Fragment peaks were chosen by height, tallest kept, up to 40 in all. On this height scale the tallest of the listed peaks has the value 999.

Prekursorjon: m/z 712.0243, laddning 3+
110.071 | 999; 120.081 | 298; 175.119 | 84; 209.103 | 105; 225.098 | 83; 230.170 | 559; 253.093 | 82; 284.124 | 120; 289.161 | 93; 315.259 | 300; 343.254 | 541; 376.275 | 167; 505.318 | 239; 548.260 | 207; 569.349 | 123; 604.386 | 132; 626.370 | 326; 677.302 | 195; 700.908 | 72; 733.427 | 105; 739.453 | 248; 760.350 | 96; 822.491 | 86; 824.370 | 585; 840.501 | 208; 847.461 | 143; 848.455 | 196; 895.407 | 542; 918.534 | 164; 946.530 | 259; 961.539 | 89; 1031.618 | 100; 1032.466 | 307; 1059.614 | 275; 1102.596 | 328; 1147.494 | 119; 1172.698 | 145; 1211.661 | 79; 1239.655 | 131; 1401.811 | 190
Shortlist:
1. [+229.1629]-IPEGLTFDHAFEC[+57.0215]VGGR [0.99]
Mods: a TMT 6/10/11-plex tag on the N-terminus and carbamidomethylation on C13
Calculated mass: 2133.0516 Da
Error: -0.3 ppm
Explained intensity: 74%
Observed mass: 2133.051 Da
Stretches of unproven order: P2-E3, C13-V14
Peak labels: y1+ at 175.119 | y3+ at 289.161 | y5+ at 548.260 | y6+ at 677.302 | y7+ at 824.370 | y8+ at 895.407 | y9+ at 1032.466 | y10+ at 1147.494 | b1+ at 343.254 | b3+ at 569.349 | b4+ at 626.370 | b5+ at 739.453 | b6+ at 840.501 | b8+ at 1102.596 | b9+ at 1239.655 | b6-H2O+ at 822.491 | a1+ at 315.259 | a9+ at 1211.661 | int. HA at 209.103 | int. DH-CO at 225.098 | int. DH at 253.093 | int. PEG at 284.124 | imm. H at 110.071 | imm. F at 120.081 | intact tag at 230.170

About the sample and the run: Source species: Staphylococcus aureus. Sample conditions: tmt mix: ticagrelor doses and temperatures (2D thermal proteome profiling). Enzymatic digestion was performed using trypsin. The instrument was Q Exactive.